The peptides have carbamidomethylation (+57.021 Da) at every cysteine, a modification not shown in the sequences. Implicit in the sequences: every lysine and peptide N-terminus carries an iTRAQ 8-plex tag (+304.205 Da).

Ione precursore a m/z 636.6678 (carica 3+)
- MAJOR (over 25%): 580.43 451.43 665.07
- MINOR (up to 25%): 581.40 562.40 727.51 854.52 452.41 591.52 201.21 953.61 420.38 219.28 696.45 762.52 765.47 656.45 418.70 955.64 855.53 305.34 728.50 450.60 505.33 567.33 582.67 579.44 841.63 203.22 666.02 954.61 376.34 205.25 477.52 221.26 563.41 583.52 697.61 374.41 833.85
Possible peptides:
#1 DFESAVNNFEK: very strong
Elemental formula: C71[13C]14H130N20[15N]2O27 | Precursor error: -3.7 ppm | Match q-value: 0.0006 | Protein match: Outer dynein arm-docking complex subunit 4 (Odad4, A6HJ41) | Position in protein: 454-464 | Order not shown by the fragments: S4-A5
Assigned peaks:
- 418.70: b5-H2O(2+)
- 420.38: b1
- 451.43: y1
- 452.41: y1 13C
- 477.52: b6(2+)
- 562.40: y2-H2O
- 567.33: b2
- 580.43: y2
- 581.40: y2 13C
- 591.52: b8(2+)
- 665.07: b9(2+)
- 696.45: b3
- 697.61: b3 13C
- 727.51: y3
- 728.50: y3 13C
- 765.47: b4-H2O
- 841.63: y4
- 854.52: b5
- 855.53: b5 13C
- 953.61: b6
- 954.61: b6 13C
- 955.64: y5

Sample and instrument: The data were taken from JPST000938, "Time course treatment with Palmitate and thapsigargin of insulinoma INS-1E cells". Source species: Rattus rattus. Sample conditions: material: INS-1E insulinoma cells; strain: INS-1E. The digest was prepared with trypsin. The instrument in this experiment was LTQ Orbitrap Velos; ions were fragmented by CID. Fragment tolerance: 0.5 m/z.